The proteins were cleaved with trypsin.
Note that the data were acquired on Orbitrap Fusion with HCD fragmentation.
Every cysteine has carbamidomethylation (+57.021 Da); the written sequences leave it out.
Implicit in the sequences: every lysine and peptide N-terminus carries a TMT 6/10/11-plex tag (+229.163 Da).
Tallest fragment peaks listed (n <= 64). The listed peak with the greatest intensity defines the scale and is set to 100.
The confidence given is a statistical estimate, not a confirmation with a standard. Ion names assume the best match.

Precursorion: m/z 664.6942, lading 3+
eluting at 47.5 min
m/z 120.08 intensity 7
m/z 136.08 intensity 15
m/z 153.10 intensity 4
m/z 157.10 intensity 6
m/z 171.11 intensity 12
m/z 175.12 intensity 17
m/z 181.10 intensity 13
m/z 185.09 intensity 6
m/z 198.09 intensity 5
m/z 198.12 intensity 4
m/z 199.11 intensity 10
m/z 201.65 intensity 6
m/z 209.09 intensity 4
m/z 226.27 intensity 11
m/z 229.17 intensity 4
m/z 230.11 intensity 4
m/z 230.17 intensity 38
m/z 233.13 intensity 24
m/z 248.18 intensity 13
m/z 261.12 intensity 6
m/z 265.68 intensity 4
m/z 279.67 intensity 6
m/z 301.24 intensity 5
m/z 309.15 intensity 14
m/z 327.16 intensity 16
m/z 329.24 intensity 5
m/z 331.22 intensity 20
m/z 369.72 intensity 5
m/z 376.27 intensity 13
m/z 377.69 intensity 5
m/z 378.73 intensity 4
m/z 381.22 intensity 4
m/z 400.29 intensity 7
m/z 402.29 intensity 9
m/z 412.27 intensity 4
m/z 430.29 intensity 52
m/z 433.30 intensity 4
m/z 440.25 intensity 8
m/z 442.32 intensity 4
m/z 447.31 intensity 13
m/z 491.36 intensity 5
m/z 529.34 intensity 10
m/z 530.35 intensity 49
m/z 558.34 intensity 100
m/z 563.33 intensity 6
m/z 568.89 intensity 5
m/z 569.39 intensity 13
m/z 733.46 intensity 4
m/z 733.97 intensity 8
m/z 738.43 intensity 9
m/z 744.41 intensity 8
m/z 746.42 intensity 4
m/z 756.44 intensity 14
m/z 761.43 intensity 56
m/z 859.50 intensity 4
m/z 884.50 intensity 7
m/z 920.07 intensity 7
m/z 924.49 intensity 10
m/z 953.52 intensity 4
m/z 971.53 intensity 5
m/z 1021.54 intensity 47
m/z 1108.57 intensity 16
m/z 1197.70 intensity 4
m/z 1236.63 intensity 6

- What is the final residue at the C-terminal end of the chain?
  Arginine [R].

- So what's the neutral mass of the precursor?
  1991.061 Da, i.e. (m/z − 1.00728) × 3.

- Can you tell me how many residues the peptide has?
  Length: 15 residues.

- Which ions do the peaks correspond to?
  [(175.12, "y1+"), (563.33, "y4+"), (761.43, "y6+"), (381.22, "y6++"), (924.49, "y7+"), (1021.54, "y8+"), (1108.57, "y9+"), (1236.63, "y10+"), (331.22, "b1+"), (430.29, "b2+"), (558.34, "b3+"), (756.44, "b5+"), (884.50, "b6+"), (971.53, "b7+"), (412.27, "b2-H2O+"), (738.43, "b5-H2O+"), (953.52, "b7-H2O+"), (402.29, "a2+"), (530.35, "a3+"), (157.10, "int. SP-CO"), (171.11, "int. PT-CO"), (181.10, "int. PT-H2O"), (185.09, "int. SP"), (199.11, "int. PT"), (230.11, "int. TQ"), (233.13, "int. PY-CO"), (261.12, "int. PY"), (309.15, "int. QPT-H2O"), (327.16, "int. QPT"), (440.25, "int. PTQL"), (120.08, "immonium F"), (136.08, "immonium Y"), (230.17, "tag ion")]

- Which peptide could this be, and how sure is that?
    TVQPTQSPYPTQLFR, probability 0.99

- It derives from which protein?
  ETS-related transcription factor Elf-1 (ELF1, P32519), residues 370 to 384.

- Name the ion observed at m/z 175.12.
  The signal at m/z 175.12 is annotated y1+: the last residue (R), charge 1+.

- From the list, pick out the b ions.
  b1, b2, b3, b5, b6 and b7.